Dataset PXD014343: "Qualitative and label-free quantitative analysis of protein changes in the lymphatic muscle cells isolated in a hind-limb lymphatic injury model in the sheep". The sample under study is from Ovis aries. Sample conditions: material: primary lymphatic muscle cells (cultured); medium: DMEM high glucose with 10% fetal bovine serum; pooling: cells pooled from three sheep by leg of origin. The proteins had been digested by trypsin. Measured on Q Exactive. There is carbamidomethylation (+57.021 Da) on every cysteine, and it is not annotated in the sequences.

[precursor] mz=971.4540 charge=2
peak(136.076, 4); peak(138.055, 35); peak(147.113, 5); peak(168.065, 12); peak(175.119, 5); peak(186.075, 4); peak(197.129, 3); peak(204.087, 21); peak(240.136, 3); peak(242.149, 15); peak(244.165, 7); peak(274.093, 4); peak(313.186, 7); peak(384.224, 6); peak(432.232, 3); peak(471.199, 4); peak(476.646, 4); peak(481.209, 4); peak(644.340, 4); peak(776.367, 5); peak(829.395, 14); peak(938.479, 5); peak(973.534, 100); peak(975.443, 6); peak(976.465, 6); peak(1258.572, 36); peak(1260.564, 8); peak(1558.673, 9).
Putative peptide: AAVAAGDQPADAEMRDEPK - fairly high
Formula: C79H128N24O31S
Calculated mass: 1940.8898 Da
Intensity explained: 28%
Order not shown by the fragments: A1-V3, G6-Q8, P9-D11, A12-M14, R15-E17
Peak labels: 147.113 = y1; 244.165 = y2; 644.340 = y5; 975.443 = y8; 1258.572 = y11; 1558.673 = y14; 242.149 = b3; 313.186 = b4; 384.224 = b5